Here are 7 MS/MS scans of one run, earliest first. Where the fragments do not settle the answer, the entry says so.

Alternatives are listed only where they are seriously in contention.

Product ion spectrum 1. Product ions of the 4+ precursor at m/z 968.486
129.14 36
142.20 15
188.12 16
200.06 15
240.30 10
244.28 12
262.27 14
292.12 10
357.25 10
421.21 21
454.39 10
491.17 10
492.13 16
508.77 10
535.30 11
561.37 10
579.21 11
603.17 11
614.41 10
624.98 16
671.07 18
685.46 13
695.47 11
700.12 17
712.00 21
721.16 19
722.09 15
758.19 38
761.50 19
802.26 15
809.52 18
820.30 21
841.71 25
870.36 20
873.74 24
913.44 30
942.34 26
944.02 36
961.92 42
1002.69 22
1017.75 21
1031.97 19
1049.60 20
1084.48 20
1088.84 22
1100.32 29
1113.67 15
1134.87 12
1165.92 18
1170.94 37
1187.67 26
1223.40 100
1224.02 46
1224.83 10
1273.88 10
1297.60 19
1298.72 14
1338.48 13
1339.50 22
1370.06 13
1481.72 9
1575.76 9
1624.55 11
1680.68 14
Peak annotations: 262.27 (y(2) +DK), 1338.48 (y(13)), 1680.68 (y(17)), 712.00 (y(21)^3), 1017.75 (y(30)^3), 1084.48 (y(32)^3 +VT), 200.06 (b(2) +AQ), 491.17 (b(4) +YK), 820.30 (b(7) +EVT), 1297.60 (b(11)), 1031.97 (b(19)^2), 129.14 (y(1)-H2O), 1170.94 (b(22)-H2O^2 or y(11)), 1223.40 (y(25)^2 or b(23)^2), 1298.72 (b(11) isotope)
Suggested sequence: AQYKEVTGQEYKPGSAPVQKPASSPAATSSNTALYDK at M+1
Estimated probability: 0.85
Lower-ranked matches: n/a
Elemental formula: C169H265N45O59
Observed mass: 3869.915 Da (M+1 peak)

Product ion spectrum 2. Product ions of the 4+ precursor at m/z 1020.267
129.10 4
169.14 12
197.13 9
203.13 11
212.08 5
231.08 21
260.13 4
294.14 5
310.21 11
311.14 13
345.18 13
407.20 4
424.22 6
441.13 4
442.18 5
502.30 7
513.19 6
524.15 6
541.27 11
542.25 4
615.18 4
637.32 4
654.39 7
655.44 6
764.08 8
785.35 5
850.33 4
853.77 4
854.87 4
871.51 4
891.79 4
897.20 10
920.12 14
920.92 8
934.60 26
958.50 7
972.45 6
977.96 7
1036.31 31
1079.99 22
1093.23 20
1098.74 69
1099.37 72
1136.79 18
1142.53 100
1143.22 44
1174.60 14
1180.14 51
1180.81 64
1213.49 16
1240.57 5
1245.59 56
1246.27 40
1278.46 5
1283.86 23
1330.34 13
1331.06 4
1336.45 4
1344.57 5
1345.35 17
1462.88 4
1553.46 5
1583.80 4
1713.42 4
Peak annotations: 260.13 (y(2) +LK), 502.30 (y(4) +NQ), 871.51 (y(7) +QQI), 972.45 (y(8) +T), 764.08 (y(15)^2), 1583.80 (y(16) +G), 920.12 (y(19)^2 +PSA), 977.96 (y(29)^3), 1553.46 (y(31)^2 +SS), 1098.74 (y(33)^3 +GM), 1142.53 (y(34)^3 +M), 1180.14 (y(35)^3 +L), 1245.59 (y(37)^3 +PV), 231.08 (b(2) +TE), 345.18 (b(3) +N), 442.18 (b(4) +P), 541.27 (b(5) +V), 654.39 (b(6) +L), 785.35 (b(7) +M), 129.10 (y(1)-H2O), 1240.57 (y(11)-H2O), 424.22 (b(4)-H2O), 524.15 (b(5)-NH3), 637.32 (b(6)-NH3), 203.13 (a(2)), 513.19 (a(5)), 1036.31 (b(32)^3 or y(31)^3), 1079.99 (y(32)^3 or y(22)-H2O^2), 542.25 (b(5) isotope)
Suggested sequence: TENPVLMGMSSQN[Deamidated]GQLRGPLKPSAGPGGGGTQTQQINQLK
Estimated probability: 0.60
Lower-ranked matches: TENPVLMGMSSQNGQ[Deamidated]LRGPLKPSAGPGGGGTQTQQINQLK [0.10]; TENPVLMGMSSQ[Deamidated]NGQLRGPLKPSAGPGGGGTQTQQINQLK [0.05]
Observed mass: 4077.039 Da

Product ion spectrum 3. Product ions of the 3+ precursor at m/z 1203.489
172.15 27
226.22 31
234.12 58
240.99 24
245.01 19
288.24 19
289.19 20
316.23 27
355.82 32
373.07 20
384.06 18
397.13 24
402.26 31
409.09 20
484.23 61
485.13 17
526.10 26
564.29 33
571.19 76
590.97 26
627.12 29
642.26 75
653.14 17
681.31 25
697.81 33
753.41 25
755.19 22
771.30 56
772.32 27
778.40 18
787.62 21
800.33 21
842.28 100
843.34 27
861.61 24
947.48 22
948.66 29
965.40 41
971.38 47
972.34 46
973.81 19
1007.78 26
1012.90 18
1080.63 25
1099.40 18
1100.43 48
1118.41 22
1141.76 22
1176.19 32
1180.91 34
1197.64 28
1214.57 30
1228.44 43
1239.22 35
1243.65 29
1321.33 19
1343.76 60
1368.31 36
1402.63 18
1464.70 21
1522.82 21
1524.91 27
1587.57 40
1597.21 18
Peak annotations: 234.12 (y(2) +SK), 397.13 (y(3) +Y), 484.23 (y(4) +S), 571.19 (y(5) +S), 642.26 (y(6) +A), 771.30 (y(7) +E), 842.28 (y(8) +A), 971.38 (y(9) +E), 1100.43 (y(10) +E), 1214.57 (y(11) +N), 1587.57 (y(14) +DEE), 172.15 (b(2) +NG), 402.26 (b(4) +ET), 627.12 (b(6) +PQ), 755.19 (b(8) +AG), 965.40 (b(10) +PI), 1197.64 (b(22)^2), 384.06 (b(4)-H2O), 681.31 (b(7)-NH3), 947.48 (b(10)-H2O), 1597.21 (b(30)-H2O^2), 1118.41 (y(19)-NH3^2 or y(19)-H2O^2), 485.13 (y(4) isotope), 772.32 (y(7) isotope), 843.34 (y(8) isotope)
Suggested sequence: NGETPQAGPIGM[Oxidation]EGEEYDEDEENEEAEASSYSK at M+1
Estimated probability: 0.90
Lower-ranked matches: n/a
Elemental formula: C146H215N37O68S
Observed mass: 3607.445 Da (M+1 peak)

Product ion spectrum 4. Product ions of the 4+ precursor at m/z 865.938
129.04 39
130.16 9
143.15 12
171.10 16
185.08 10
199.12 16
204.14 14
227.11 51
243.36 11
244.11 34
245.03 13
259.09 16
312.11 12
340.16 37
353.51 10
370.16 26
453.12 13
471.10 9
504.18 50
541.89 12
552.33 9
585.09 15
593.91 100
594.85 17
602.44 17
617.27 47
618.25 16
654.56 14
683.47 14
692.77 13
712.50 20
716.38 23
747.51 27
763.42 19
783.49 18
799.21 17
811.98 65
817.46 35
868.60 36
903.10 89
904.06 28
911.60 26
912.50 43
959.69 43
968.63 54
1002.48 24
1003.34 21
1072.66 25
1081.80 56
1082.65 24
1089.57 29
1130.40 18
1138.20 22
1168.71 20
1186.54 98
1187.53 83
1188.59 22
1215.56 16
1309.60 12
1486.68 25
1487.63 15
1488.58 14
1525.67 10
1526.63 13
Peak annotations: 204.14 (y(2) +GK), 504.18 (y(5) +GQD), 617.27 (y(6) +I), 716.38 (y(7) +V), 817.46 (y(8) +T), 1002.48 (y(10) +GQ), 1089.57 (y(11) +S), 1186.54 (y(12) +P), 593.91 (y(12)^2), 1525.67 (y(15) +PEL), 763.42 (y(15)^2), 171.10 (b(2) +AV), 712.50 (b(7)), 683.47 (b(13)^2), 747.51 (b(14)^2 +Q), 811.98 (b(15)^2 +E), 868.60 (b(16)^2 +I), 968.63 (b(18)^2 +SL), 1081.80 (b(20)^2 +PE), 1138.20 (b(21)^2 +L), 129.04 (y(1)-H2O), 903.10 (b(17)-H2O^2), 1072.66 (b(20)-H2O^2), 618.25 (y(6) isotope), 1187.53 (y(12) isotope)
Suggested sequence: AVLGNKEHQSEN[Deamidated]GQEISLPELPSGQTVIGQDGK
Estimated probability: 0.75
Lower-ranked matches: AVLGNKEHQ[Deamidated]SENGQEISLPELPSGQTVIGQDGK [0.10]
Observed mass: 3459.723 Da

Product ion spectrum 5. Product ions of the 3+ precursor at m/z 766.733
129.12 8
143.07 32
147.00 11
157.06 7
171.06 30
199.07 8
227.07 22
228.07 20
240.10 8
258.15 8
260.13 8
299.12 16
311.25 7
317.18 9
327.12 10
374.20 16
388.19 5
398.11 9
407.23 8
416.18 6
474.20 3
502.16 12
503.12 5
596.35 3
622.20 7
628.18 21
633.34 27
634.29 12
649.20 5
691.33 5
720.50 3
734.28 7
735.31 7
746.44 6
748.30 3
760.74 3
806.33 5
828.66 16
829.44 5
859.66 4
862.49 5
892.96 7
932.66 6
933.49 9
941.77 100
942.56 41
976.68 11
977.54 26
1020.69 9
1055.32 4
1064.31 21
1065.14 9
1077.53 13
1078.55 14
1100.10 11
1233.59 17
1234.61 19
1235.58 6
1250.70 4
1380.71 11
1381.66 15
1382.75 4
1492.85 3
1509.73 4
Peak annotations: 147.00 (y(1) +K), 260.13 (y(2) +L), 407.23 (y(3) +F), 633.34 (y(5) +PE), 734.28 (y(6) +T), 862.49 (y(7) +K), 1077.53 (y(9) +TN), 1233.59 (y(11) +GV), 1380.71 (y(12) +F), 691.33 (y(12)^2), 828.66 (y(14)^2 +FQ), 892.96 (y(15)^2 +E), 941.77 (y(16)^2 +P), 628.18 (y(16)^3), 1020.69 (y(18)^2 +SA), 171.06 (b(2) +VA), 258.15 (b(3) +S), 416.18 (b(5) +SA), 129.12 (y(1)-H2O), 240.10 (b(3)-H2O), 327.12 (b(4)-H2O), 398.11 (b(5)-H2O), 143.07 (a(2)), 388.19 (a(5)), 317.18 (y(5)^2 or a(4)), 976.68 (y(8) or y(17)^2), 1064.31 (y(19)^2 or b(10)), 634.29 (y(5) isotope)
Suggested sequence: VASSAPEFQFGVTNKTPEFLK at M+1
Estimated probability: 0.95
Lower-ranked matches: n/a
Elemental formula: C106H161N25O32
Observed mass: 2297.177 Da (M+1 peak)

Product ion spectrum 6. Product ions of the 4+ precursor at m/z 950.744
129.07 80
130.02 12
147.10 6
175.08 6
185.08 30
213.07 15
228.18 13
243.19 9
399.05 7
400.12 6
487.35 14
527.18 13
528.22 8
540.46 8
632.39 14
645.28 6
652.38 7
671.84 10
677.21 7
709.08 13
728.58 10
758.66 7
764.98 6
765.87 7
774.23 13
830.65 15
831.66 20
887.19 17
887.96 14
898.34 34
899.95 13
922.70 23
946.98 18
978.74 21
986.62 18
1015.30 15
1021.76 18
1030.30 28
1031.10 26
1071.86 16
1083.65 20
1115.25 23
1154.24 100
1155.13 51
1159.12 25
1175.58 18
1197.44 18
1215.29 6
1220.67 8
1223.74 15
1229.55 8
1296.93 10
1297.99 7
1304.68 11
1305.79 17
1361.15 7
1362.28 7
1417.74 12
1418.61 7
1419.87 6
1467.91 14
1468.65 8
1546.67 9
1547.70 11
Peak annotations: 175.08 (y(1) +R), 487.35 (y(4) +AQL), 728.58 (y(6) +LK), 1175.58 (y(10)), 1304.68 (y(11) +E), 1417.74 (y(12) +L), 1546.67 (y(13) +E), 774.23 (y(13)^2), 830.65 (y(14)^2 +L), 887.19 (y(15)^2 +L), 922.70 (y(16)^2 +A), 1030.30 (y(18)^2 +SQ), 1115.25 (y(20)^2 +GI), 1296.93 (y(23)^2 +FES), 1361.15 (y(24)^2 +E), 1154.24 (y(31)^3), 213.07 (b(2) +IV), 540.46 (b(10)^2), 185.08 (a(2)), 978.74 (y(26)^3 or b(18)^2), 986.62 (y(17)^2 or b(27)^3)
Suggested sequence: IVKPN[Deamidated]GEKPDEFESGISQALLELEMNSDLKAQLR
Estimated probability: 0.55
Lower-ranked matches: IVKPNGEKPDEFESGISQALLELEMNSDLKAQLR at M+1 [0.35]; IVKPNGEKPDEFESGISQ[Deamidated]ALLELEMNSDLKAQLR [0.05]
Observed mass: 3798.947 Da

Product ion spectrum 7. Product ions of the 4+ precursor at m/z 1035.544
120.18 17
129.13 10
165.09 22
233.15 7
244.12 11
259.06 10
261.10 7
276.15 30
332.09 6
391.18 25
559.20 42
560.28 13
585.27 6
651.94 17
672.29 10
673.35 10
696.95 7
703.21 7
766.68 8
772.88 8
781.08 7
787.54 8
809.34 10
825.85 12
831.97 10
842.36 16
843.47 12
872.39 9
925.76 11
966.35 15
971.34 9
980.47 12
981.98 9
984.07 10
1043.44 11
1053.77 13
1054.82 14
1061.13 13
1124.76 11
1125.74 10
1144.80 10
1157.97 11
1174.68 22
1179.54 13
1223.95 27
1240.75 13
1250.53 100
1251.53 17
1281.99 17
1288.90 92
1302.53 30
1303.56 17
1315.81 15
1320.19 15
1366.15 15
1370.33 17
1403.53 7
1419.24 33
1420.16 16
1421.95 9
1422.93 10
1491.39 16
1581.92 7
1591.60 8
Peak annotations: 559.20 (y(5)), 672.29 (y(6) +I), 842.36 (y(8) +GI), 971.34 (y(9) +E), 1302.53 (y(12) +PYA), 651.94 (y(12)^2), 1157.97 (y(21)^2), 1315.81 (y(24)^2 +N[Deamidated]TV), 1366.15 (y(25)^2 +T), 1422.93 (y(26)^2 +L), 1491.39 (y(27)^2 +H), 1061.13 (y(29)^3 +AQ), 1250.53 (y(35)^3), 1288.90 (y(36)^3 +D), 276.15 (b(2) +FQ), 391.18 (b(3) +D), 1320.19 (b(24)^2), 1419.24 (b(26)^2 +VV), 129.13 (y(1)-H2O), 1581.92 (y(29)-H2O^2), 259.06 (b(2)-NH3), 585.27 (b(5)-H2O), 560.28 (y(5) isotope), 1303.56 (y(12) isotope)
Suggested sequence: FQDPDSAVVAQHLTN[Deamidated]TVFVDRALIVVPYAEGIIPDEAK
Estimated probability: 0.60
Lower-ranked matches: FQDPDSAVVAQHLTNTVFVDRALIVVPYAEGIIPDEAK at M+1 [0.25]
Observed mass: 4138.147 Da

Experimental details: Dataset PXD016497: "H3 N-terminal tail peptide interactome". The analysed material came from Xenopus laevis. Experimental condition: material: egg extract; extract: biotinylated H3.3 N-terminal tail peptide pull-down, streptavidin beads. The enzyme used for digestion was trypsin. The measurements used Orbitrap Fusion as the mass spectrometer and HCD for fragmentation. Fragment masses are of low resolution, good to about 0.5 m/z.